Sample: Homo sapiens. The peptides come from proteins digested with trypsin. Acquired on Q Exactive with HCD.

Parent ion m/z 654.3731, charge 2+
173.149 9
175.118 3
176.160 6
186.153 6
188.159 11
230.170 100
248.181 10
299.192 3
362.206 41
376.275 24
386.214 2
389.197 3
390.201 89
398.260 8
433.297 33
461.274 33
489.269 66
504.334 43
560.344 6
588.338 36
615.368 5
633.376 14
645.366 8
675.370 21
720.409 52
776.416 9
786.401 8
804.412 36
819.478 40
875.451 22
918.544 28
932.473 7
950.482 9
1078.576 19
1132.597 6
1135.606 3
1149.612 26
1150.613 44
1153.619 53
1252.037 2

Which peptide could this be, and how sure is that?
(tmt)-C(cam)VVSEAGK(tmt)
Probability correct: 0.99
Runners-up: -

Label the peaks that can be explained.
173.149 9 unassigned
175.118 3 unassigned
176.160 6 unassigned
186.153 6 unassigned
188.159 11 unassigned
230.170 100 cleaved tag
248.181 10 unassigned
299.192 3 unassigned
362.206 41 a1
376.275 24 y1
386.214 2 unassigned
389.197 3 unassigned
390.201 89 b1
398.260 8 unassigned
433.297 33 y2
461.274 33 a2
489.269 66 b2
504.334 43 y3
560.344 6 a3
588.338 36 b3
615.368 5 y4-H2O
633.376 14 y4
645.366 8 precursor-H2O 2+
675.370 21 b4
720.409 52 y5
776.416 9 a5
786.401 8 b5-H2O
804.412 36 b5
819.478 40 y6
875.451 22 b6
918.544 28 y7
932.473 7 b7
950.482 9 unassigned
1078.576 19 unassigned
1132.597 6 unassigned
1135.606 3 unassigned
1149.612 26 unassigned
1150.613 44 unassigned
1153.619 53 unassigned
1252.037 2 unassigned